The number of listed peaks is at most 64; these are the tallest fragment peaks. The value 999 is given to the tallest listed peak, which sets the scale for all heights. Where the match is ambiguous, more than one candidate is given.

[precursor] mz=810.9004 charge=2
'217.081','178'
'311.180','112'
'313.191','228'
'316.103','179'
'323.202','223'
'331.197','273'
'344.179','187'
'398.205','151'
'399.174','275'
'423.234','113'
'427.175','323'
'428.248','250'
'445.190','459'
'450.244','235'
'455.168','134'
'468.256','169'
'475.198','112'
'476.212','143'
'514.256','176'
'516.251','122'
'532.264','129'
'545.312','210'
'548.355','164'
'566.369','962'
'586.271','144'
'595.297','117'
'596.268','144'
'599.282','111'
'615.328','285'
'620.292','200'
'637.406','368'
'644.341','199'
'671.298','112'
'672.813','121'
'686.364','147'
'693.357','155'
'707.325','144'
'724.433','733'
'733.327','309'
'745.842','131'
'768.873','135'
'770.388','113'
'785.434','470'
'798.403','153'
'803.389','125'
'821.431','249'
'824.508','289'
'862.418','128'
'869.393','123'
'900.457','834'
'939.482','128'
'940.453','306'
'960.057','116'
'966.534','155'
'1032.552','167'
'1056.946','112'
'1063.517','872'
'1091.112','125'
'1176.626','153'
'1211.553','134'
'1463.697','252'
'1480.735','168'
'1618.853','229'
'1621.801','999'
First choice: LDESIYDVAFHPSK (near certain)
Modified residues: none; Formula: C74H109N17O24; Precursor error: +1.9 ppm; Intensity explained: 30%; Backbone bonds with an ion: 8 of 13; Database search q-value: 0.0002; Measured neutral mass: 1619.786 Da
Matched peaks:
'217.081','178' ?
'311.180','112' ?
'313.191','228' y3-H2O+
'316.103','179' ?
'323.202','223' ?
'331.197','273' y3+
'344.179','187' ?
'398.205','151' ?
'399.174','275' ?
'423.234','113' ?
'427.175','323' b4-H2O+
'428.248','250' ?
'445.190','459' b4+
'450.244','235' y4-H2O+
'455.168','134' ?
'468.256','169' y4+
'475.198','112' ?
'476.212','143' ?
'514.256','176' ?
'516.251','122' ?
'532.264','129' y9++
'545.312','210' ?
'548.355','164' ?
'566.369','962' ?
'586.271','144' ?
'595.297','117' ?
'596.268','144' ?
'599.282','111' ?
'615.328','285' y5+
'620.292','200' ?
'637.406','368' ?
'644.341','199' ?
'671.298','112' ?
'672.813','121' ?
'686.364','147' y6+
'693.357','155' ?
'707.325','144' ?
'724.433','733' ?
'733.327','309' ?
'745.842','131' y13-NH3++
'768.873','135' ?
'770.388','113' ?
'785.434','470' y7+
'798.403','153' ?
'803.389','125' ?
'821.431','249' ?
'824.508','289' ?
'862.418','128' ?
'869.393','123' ?
'900.457','834' y8+
'939.482','128' ?
'940.453','306' ?
'960.057','116' ?
'966.534','155' ?
'1032.552','167' ?
'1056.946','112' ?
'1063.517','872' y9+
'1091.112','125' ?
'1176.626','153' y10+
'1211.553','134' ?
'1463.697','252' ?
'1480.735','168' ?
'1618.853','229' ?
'1621.801','999' ?

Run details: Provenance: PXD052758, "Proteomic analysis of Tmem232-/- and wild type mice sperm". The sample comes from Mus musculus. Sample details: material: sperm from caudal epididymis; time: 8 weeks old; multiplexed genotypes: Tmem232 knockout and wild type. The digesting enzyme was trypsin. Run on timsTOF Pro. Multiply charged fragments may be listed at their singly charged m/z, since the data were charge-deconvoluted.